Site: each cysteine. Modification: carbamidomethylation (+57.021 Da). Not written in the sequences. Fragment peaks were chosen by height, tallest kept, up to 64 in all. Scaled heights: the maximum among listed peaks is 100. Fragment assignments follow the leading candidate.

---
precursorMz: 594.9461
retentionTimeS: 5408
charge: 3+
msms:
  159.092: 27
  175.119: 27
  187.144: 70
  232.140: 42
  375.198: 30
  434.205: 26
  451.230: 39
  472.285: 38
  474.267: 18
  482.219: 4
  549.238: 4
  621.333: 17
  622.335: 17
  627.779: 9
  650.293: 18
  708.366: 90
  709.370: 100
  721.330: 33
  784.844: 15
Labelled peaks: y_1 = 175.119; y_2 = 232.140; y_5 = 549.238; y_6 = 650.293; y_7 = 721.330; y_11++ = 627.779; y_13++ = 784.844; b_7++ = 482.219; a_2 = 187.144; immonium W = 159.092
Hits:
* TLWQHCHVATMADGR (prob. 99%)
Modified residues: only the fixed ones; Elemental formula: C75H115N25O22S2; Theoretical neutral mass: 1781.8090 Da; Error: +4.2 ppm; Matched intensity: 40%; Cleavages seen: 8 of 14; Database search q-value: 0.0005; Protein: Imidazolonepropionase (hutI, Q88CZ9); Residues: 3-17; Species: Pseudomonas putida

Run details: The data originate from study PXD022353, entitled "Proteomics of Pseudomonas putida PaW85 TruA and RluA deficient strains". Sampled organism(s): Pseudomonas putida KT2440. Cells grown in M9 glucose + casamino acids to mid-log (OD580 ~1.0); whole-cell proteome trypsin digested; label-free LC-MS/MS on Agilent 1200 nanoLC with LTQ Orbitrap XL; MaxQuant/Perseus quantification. Sample conditions: strain: PaW85 (KT2440 isogenic); material: whole cells; genotype: rluA deletion; medium: M9 glucose + casamino acids; time: mid-log phase. Proteins were cut into peptides with trypsin. The spectra were recorded on LTQ Orbitrap XL.